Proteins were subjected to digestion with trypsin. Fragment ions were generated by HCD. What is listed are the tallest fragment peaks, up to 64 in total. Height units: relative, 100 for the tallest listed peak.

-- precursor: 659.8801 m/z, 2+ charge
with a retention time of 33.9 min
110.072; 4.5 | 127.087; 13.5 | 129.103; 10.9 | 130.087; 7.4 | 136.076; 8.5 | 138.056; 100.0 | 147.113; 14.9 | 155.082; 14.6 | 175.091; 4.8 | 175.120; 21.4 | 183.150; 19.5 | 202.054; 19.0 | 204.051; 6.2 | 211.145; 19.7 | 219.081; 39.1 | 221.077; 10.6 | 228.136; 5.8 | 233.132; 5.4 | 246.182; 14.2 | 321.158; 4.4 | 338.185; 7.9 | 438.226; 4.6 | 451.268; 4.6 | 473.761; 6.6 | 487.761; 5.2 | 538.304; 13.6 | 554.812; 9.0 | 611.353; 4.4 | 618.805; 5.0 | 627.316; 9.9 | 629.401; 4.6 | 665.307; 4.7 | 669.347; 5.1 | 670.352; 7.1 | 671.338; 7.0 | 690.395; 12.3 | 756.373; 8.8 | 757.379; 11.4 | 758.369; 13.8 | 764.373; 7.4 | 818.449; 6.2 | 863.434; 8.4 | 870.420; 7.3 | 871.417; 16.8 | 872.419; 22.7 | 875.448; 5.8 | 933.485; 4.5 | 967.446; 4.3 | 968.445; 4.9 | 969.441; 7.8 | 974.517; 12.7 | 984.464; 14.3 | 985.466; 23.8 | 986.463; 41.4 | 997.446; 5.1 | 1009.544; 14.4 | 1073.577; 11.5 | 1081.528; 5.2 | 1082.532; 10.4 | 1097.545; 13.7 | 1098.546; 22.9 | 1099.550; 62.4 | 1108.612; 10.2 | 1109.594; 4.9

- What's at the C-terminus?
  That is lysine (K).

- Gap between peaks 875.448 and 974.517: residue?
  Observed difference: 99.069. Matching residue: valine (V). Residue mass: 99.068.

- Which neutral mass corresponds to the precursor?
  Neutral mass = 2 × (m/z − 1.00728) = 1317.746 Da.

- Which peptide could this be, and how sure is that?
  1) PLVGGHEGAGVVVK | confident

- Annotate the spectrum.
  Imm-H	110.072
y_1-H2O+	129.103
y_1-NH3+	130.087
y_1+	147.113
a_2+	183.150
b_2+	211.145
y_2+	246.182
b_10++	438.226
b_11++	487.761
y_12++	554.812
y_13++	611.353
y_7+	629.401
b_10+	875.448
b_11+	974.517
y_11+	1009.544
b_12+	1073.577
y_12+	1108.612

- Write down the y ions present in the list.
  y1, y2, y7, y11, y12 and y13.

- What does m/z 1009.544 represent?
  Peak m/z 1009.544 -> y_11+: the last 11 residues (GGHEGAGVVVK), charge 1+.